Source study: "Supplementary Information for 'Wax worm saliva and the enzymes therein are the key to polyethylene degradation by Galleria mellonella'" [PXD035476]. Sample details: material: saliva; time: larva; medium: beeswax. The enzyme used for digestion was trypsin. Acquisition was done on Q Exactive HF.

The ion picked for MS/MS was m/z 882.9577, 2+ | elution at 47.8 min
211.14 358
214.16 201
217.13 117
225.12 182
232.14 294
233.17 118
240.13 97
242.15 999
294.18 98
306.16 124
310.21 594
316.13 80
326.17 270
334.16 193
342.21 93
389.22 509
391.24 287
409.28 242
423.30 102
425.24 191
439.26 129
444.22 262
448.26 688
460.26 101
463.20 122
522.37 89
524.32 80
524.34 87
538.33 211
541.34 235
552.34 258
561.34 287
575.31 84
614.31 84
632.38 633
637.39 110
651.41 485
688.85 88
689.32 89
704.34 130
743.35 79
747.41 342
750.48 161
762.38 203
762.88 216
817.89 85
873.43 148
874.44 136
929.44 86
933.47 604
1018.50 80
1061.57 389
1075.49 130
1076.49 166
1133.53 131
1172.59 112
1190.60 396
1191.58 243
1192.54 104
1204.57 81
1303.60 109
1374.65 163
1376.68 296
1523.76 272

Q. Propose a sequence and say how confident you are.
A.
#1 LQFWEKGEN(+0.98)AIGPFK (99%)

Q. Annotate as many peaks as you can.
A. y2 +FK at 294.18, y3 +P at 391.24, y4 +G at 448.26, y5 +I at 561.34, y6 +A at 632.38, y7 +N(+0.98) at 747.41, y9 +GE at 933.47, y10 +K at 1061.57, y11 +E at 1190.60, y12 +W at 1376.68, y12^2 at 688.85, y13 +F at 1523.76, y13^2 at 762.38, b2 +LQ at 242.15, b3 +F at 389.22, b5 +WE at 704.34, b8 +KGE at 1018.50, b9 +N(+0.98) at 1133.53, b10 +A at 1204.57, b2-NH3 at 225.12, a2 at 214.16, precursor-NH3^2 at 874.44, internal FW-CO at 306.16, internal WE at 316.13, internal FW at 334.16, internal FWE at 463.20, y13^2 M+1 at 762.88

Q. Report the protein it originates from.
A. Arylphorin-like (LOC113516215, A0ABM3N0F0), residues 245 to 259.

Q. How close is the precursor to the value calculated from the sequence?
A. The error is +7.1 ppm, given a calculated m/z of 882.9514.